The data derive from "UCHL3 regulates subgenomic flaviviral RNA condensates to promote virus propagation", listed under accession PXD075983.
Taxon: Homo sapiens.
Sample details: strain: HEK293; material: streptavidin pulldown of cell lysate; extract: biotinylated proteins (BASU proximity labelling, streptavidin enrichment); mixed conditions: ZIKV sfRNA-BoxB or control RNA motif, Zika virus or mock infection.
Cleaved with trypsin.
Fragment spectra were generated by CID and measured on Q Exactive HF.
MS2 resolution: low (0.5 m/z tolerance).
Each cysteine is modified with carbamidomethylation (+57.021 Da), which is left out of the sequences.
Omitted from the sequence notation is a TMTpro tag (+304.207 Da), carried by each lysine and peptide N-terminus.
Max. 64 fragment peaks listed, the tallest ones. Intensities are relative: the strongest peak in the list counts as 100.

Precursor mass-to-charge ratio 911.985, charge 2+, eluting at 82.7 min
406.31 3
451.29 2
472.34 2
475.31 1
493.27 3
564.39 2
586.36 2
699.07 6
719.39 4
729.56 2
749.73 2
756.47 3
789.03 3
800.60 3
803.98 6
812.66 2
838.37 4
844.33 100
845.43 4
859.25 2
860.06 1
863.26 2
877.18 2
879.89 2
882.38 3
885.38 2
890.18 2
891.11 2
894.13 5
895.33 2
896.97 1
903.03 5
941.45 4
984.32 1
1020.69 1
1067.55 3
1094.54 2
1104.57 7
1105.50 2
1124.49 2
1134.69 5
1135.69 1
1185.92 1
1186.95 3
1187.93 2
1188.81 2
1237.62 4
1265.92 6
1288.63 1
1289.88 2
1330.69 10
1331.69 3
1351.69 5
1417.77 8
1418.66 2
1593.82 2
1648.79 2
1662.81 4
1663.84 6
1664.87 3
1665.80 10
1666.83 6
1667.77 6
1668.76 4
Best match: TSPEYGQGINPISR (confidence 99%)
Theoretical neutral mass: 1821.9546 Da | Share of listed intensity explained: 26% | Cleavages seen: 8 of 13 | Protein match: Double-stranded RNA-binding protein Staufen homolog 1 (STAU1, O95793) | Taxon: Homo sapiens | Precursor neutral mass: 1821.955 Da | Peptide ends: one end was not made by the enzyme | Stretches of unproven order: P3-E4, G6-Q7, P11-R14
What each peak is:
406.31  b1+
472.34  y4+
475.31  b2-H2O+
493.27  b2+
586.36  y5+
719.39  b4+
756.47  y7+
882.38  b5+
903.03  parent-H2O++
941.45  y9+
1067.55  b7+
1104.57  y10+
1105.50  y10+ isotope
1124.49  b8+
1237.62  b9+
1330.69  y12+
1331.69  y12+ isotope
1351.69  b10+
1417.77  y13+
1418.66  y13+ isotope